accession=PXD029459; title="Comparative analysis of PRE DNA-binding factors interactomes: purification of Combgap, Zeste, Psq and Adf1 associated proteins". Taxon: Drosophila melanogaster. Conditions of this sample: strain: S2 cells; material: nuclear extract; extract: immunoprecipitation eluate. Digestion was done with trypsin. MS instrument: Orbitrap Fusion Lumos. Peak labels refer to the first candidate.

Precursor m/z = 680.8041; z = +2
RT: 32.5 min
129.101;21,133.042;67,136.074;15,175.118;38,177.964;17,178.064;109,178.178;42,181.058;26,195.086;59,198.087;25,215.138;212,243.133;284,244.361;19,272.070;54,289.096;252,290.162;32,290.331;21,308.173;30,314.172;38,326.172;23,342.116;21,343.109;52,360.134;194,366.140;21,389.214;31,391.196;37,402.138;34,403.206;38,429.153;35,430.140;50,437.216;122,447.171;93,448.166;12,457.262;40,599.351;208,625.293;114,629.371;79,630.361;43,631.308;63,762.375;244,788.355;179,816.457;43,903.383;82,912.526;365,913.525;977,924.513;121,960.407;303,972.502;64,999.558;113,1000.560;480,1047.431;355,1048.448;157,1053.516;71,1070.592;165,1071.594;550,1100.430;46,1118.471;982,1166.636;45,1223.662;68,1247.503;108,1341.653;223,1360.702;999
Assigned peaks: y1 = 175.118, y3 = 391.196, y5 = 625.293, y6 = 788.355, y7 = 903.383, y8 = 960.407, y9 = 1047.431, y10 = 1118.471, b2 = 243.133, b3 = 314.172, a2 = 215.138, Y immonium = 136.074
Match: LEASGDYSFTDR (very strong, 99%)
Elemental formula: C58H85N15O23
Monoisotopic mass: 1359.5943 Da
Precursor mass error: -0.5 ppm
Bond coverage: 8 of 11
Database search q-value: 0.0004
From protein: 26S proteasome non-ATPase regulatory subunit 8 (Rpn12, Q9V436)
Position in protein: 225-236
Residues the ladder does not order: L1-E2, S8-F9, T10-D11
Another precursor seems to contribute: HGLEPLDPINQK [z=2] - b2 = 195.086, b3 = 308.173, y3 = 389.214, b4 = 437.216, y5 = 599.351, b7 = 762.375, y8 = 924.513, y10 = 1166.636, y11 = 1223.662